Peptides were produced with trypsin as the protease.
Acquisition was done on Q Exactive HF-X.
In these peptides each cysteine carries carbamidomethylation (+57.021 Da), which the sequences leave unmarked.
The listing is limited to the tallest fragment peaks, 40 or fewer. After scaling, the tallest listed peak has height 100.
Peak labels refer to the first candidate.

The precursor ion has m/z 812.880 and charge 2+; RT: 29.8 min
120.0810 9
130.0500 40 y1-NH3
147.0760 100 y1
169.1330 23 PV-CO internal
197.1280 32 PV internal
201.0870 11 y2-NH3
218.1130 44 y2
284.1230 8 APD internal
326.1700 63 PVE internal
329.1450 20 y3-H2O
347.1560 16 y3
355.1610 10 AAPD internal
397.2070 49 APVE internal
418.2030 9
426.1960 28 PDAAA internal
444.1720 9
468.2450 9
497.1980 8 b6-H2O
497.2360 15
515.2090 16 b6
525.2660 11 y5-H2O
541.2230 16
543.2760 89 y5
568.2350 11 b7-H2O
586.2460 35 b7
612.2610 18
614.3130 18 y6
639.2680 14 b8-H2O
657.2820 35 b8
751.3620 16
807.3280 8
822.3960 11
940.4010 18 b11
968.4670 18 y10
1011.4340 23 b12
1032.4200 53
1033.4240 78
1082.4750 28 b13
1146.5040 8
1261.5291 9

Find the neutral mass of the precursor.
Neutral mass: 1623.745 Da; formula: (m/z − 1.00728) × 2.

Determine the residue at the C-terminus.
Glutamine [Q].

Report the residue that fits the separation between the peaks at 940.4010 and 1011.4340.
gap=71.0330; residue=alanine (A); residue mass=71.0371

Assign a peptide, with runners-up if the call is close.
AAGGEEAAPDAAAPVEAQ - 99%

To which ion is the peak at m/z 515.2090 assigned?
m/z 515.2090 is b6: the first 6 residues (AAGGEE), charge 1+.

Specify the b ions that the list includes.
b6, b7, b8, b11, b12 and b13.

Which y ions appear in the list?
y1, y2, y3, y5, y6 and y10.

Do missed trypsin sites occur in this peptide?
No missed sites.